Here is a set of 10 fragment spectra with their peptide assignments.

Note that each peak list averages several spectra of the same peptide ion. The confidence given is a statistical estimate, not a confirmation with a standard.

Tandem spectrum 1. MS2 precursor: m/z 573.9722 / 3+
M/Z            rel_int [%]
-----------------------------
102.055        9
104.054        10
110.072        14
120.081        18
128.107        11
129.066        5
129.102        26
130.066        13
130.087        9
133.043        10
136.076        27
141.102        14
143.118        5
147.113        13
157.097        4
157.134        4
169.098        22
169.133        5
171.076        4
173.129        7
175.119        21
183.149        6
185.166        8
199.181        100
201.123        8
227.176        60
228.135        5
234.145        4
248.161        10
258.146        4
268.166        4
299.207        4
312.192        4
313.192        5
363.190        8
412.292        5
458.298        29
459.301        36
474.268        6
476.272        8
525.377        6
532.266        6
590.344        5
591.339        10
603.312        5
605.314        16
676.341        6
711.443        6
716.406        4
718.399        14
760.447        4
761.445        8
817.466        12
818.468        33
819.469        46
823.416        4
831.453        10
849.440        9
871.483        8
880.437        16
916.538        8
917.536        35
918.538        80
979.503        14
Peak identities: immonium E 102.055 | immonium M 104.054 | y1-H2O 129.102 | y2-NH3^2 130.066 | y1-NH3 130.087 | immonium C(cam) 133.043 | y1 147.113 | y2-H2O 258.146 | y3 363.190 | b4 412.292 | y4 476.272 | b5 525.377 | y5 605.314 | b7 711.443 | y6 718.399 | y7 849.440
Possible sequences:
  KIAVIGEC(cam)MIELSEK (prob. 90%)
Calculated mass: 1718.8947 Da | Explained intensity: 18%

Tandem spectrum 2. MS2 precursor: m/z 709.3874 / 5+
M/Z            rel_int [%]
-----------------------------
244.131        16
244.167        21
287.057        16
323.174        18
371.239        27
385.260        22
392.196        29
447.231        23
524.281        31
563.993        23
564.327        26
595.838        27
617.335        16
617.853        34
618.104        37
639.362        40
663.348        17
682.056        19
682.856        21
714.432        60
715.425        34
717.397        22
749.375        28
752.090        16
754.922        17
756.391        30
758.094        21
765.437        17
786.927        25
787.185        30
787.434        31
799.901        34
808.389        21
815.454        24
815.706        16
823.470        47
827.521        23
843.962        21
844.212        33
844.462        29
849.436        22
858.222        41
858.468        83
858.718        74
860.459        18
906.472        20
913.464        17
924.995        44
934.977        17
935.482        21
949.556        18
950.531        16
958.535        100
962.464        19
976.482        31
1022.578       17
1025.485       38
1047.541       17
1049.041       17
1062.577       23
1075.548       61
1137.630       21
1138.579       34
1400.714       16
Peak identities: y15^3 563.993 | y15^3 isotope 564.327 | y17^3 639.362 | y18^3 682.056 | y6 714.432 | y6 isotope 715.425 | y20^3 758.094 | y14-NH3^2 787.434 | y22^3 823.470 | y7 827.521 | b23^3 860.459 | y17^2 958.535 | b8 976.482 | y18^2 1022.578 | a9 1047.541 | b9 1075.548 | b12 1400.714
Possible sequences:
  LGDIEYREVPVEVKPEVRVEGGQHLNVNVLR (prob. 90%)
Calculated mass: 3541.9005 Da | Explained intensity: 32%

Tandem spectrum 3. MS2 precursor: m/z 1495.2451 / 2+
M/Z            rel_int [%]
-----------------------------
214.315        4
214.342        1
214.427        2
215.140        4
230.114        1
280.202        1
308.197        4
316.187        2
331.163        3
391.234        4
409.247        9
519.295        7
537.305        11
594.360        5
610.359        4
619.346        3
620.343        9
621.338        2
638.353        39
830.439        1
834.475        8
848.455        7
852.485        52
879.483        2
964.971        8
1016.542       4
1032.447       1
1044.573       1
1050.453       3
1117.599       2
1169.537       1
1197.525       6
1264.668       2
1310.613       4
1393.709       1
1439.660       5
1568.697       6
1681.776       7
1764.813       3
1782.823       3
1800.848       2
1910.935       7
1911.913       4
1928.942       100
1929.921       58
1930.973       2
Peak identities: b3 391.234 | y5 619.346 | y7 879.483 | y16^2 964.971 | y8 1016.542 | y9 1117.599 | y10 1264.668 | y11 1393.709 | y16-H2O 1910.935 | y16-NH3 1911.913 | y16 1928.942 | y16 isotope 1929.921
Possible sequences:
  KYVLAGEGN(deam)KAFTSEEFTHFLEELTK (prob. 90%)
Calculated mass: 2988.4757 Da | Explained intensity: 47%

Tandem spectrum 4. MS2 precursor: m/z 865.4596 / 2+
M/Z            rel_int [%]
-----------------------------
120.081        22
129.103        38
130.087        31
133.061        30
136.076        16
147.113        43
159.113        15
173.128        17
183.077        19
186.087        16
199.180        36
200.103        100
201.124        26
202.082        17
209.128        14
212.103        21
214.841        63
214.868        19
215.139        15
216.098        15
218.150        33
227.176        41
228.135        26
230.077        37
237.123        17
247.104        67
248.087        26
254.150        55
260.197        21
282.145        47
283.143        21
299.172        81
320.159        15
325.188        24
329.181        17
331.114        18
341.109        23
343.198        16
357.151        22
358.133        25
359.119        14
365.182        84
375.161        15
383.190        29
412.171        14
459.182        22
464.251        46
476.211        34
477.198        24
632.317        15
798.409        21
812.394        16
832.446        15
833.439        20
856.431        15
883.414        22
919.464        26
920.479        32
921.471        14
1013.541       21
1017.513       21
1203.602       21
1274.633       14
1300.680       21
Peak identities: y1-H2O 129.103 | y1-NH3 130.087 | y1 147.113 | a2 199.180 | b2 227.176 | y2 260.197 | y9 1017.513 | y10 1203.602 | y11 1274.633
Possible sequences:
  LLASAAWDAQSLNELK (prob. 90%)
Calculated mass: 1728.9046 Da | Explained intensity: 15%

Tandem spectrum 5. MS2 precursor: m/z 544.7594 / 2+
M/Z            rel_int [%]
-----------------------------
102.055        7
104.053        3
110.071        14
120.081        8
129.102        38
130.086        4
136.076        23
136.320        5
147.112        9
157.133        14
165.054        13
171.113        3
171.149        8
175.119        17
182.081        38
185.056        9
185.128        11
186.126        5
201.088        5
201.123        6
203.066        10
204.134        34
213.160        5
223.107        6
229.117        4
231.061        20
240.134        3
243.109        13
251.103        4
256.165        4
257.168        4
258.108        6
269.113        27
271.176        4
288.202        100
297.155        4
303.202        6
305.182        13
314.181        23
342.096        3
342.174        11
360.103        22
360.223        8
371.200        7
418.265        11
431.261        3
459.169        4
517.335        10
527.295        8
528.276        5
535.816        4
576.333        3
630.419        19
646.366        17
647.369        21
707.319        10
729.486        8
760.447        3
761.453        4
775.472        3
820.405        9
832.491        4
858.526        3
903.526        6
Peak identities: immonium M 104.053 | immonium Y 136.076 | y1 182.081 | y2-H2O 251.103 | y2 269.113 | b7 707.319 | b8 820.405
Possible sequences:
  KSTMMAGLSY (prob. 90%)
Calculated mass: 1087.5042 Da | Explained intensity: 15%

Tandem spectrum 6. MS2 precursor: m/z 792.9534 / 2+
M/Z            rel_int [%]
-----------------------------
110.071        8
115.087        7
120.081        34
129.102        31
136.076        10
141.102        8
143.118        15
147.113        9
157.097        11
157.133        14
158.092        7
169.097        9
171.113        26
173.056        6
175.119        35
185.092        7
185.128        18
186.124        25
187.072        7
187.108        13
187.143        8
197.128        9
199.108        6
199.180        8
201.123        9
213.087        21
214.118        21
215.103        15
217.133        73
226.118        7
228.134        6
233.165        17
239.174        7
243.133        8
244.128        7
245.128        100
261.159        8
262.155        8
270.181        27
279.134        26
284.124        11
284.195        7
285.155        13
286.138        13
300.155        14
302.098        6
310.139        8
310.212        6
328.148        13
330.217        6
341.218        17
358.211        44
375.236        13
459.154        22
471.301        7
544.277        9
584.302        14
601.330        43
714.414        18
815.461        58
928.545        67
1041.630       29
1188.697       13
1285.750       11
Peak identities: immonium F 120.081 | a2 143.118 | y1-NH3 158.092 | b2 171.113 | y1 175.119 | GEP internal 284.124 | b3 300.155 | PET-H2O internal 310.139 | PET internal 328.148 | y3-NH3 358.211 | y3 375.236 | PFII internal 471.301 | b5 544.277 | y5-NH3 584.302 | y5 601.330 | y6 714.414 | y7 815.461 | y8 928.545 | y9 1041.630 | y10 1188.697 | y11 1285.750
Possible sequences:
  LGEPFIITLPETVR (prob. 99%)
Calculated mass: 1583.8923 Da | Explained intensity: 42%

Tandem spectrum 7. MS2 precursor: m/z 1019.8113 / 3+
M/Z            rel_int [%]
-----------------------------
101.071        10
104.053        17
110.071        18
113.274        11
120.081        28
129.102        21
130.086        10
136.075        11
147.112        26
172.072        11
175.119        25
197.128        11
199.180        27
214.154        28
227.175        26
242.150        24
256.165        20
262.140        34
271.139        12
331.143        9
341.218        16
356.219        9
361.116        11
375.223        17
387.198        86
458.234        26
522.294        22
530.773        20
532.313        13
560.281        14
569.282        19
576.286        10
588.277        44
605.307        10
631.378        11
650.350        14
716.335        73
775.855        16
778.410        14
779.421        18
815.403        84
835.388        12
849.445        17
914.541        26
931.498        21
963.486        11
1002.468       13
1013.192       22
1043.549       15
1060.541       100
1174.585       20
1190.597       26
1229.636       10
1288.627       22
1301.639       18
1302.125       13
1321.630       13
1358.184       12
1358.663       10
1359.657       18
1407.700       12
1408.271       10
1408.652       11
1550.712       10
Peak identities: immonium Q 101.071 | immonium M 104.053 | immonium H 110.071 | immonium F 120.081 | y1-H2O 129.102 | y1-NH3 130.086 | y1 147.112 | a2 199.180 | b2 227.175 | y2 262.140 | b3 356.219 | MGGD internal 361.116 | y3 375.223 | y4 522.294 | y9^2 530.773 | PQHNV internal 576.286 | y5 650.350 | b14^2 775.855 | y6 778.410 | b7-NH3 815.403 | y7 849.445 | b8 931.498 | y8 963.486 | y9 1060.541 | y10 1174.585 | b10 1190.597 | b11 1321.630 | b14 1550.712
Possible sequences:
  LLEPQHNVMQMGGDFAN(deam)NPNAQQFIDK (prob. 90%)
  LLEPQHNVMQMGGDFANN(deam)PNAQQFIDK (prob. 10%)
Too few site-determining ions to place the modification firmly.
Calculated mass: 3056.4120 Da | Explained intensity: 48%

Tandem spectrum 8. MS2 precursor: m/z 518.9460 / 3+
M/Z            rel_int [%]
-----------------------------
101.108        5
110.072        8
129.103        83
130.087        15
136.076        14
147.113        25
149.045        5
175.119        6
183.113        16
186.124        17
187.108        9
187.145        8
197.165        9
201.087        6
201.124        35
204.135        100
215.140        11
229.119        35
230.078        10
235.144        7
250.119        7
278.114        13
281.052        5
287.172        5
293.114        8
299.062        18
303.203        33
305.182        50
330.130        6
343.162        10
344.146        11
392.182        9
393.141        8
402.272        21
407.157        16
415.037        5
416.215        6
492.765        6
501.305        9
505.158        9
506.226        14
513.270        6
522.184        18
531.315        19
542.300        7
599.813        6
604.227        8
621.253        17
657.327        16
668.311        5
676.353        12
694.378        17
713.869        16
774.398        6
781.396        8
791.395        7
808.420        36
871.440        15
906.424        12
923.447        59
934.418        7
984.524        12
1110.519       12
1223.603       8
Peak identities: a1 101.108 | y1-H2O 129.103 | y1-NH3 130.087 | y1 147.113 | y2-H2O 186.124 | y2-NH3 187.108 | y2 204.135 | DDV internal 330.130 | LDD internal 344.146 | y4 416.215 | y9^2 492.765 | precursor-NH3^3 513.270 | y10^2 542.300 | y11^2 599.813 | y12^2 657.327 | b12^2 676.353 | y13^2 713.869 | y8 871.440 | y9 984.524
Possible sequences:
  KLDDVLNNRAPDGK (prob. 99%)
Calculated mass: 1553.8162 Da | Explained intensity: 36%

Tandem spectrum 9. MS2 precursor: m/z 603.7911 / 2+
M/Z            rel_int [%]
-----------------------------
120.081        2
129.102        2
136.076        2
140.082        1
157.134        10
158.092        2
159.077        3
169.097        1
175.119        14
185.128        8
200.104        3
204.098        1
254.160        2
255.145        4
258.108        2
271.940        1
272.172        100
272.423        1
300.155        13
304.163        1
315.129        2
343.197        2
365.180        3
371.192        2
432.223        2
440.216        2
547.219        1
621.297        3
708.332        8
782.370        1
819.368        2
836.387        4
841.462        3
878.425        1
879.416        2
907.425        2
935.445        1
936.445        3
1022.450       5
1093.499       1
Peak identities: immonium F 120.081 | a2 157.134 | y1-NH3 158.092 | y1 175.119 | b2 185.128 | AQ internal 200.104 | y2-H2O 254.160 | y2-NH3 255.145 | ADA internal 258.108 | y2 272.172 | b3 300.155 | DAQ internal 315.129 | a4 343.197 | b4 371.192 | y5 621.297 | y6 708.332 | y7-NH3 819.368 | y7 836.387 | y8 907.425 | y9 1022.450 | y10 1093.499
Possible sequences:
  LADAQSSFDPR (prob. 99%)
Calculated mass: 1205.5677 Da | Explained intensity: 85%

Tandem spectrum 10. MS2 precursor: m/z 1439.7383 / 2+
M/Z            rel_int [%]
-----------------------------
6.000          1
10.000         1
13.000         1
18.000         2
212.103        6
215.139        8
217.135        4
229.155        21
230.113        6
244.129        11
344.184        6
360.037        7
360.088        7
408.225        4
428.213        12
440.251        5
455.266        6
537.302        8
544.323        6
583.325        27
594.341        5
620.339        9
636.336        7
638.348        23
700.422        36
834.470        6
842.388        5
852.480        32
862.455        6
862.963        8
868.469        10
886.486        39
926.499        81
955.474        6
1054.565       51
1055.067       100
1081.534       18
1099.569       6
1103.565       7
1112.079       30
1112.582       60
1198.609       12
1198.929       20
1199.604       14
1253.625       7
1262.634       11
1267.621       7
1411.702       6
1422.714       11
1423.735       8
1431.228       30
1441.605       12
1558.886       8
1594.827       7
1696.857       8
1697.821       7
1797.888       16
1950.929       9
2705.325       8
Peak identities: IEQG internal 428.213 | y4 544.323 | y5 700.422 | b8 842.388 | y7-H2O 868.469 | y7 886.486 | b9 955.474 | y18^2 1054.565 | y18^2 isotope 1055.067 | y9-NH3 1081.534 | y19-NH3^2 1103.565 | y19^2 1112.079 | y19^2 isotope 1112.582 | y22-NH3^2 1253.625 | y10-NH3 1267.621 | precursor-NH3^2 1431.228 | b15 1594.827
Possible sequences:
  LIEQGDDAIAEVLNLWPDADRQQLR (prob. 90%)
Calculated mass: 2877.4621 Da | Explained intensity: 48%

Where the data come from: The sample is from Escherichia coli. The fragmentation method was HCD.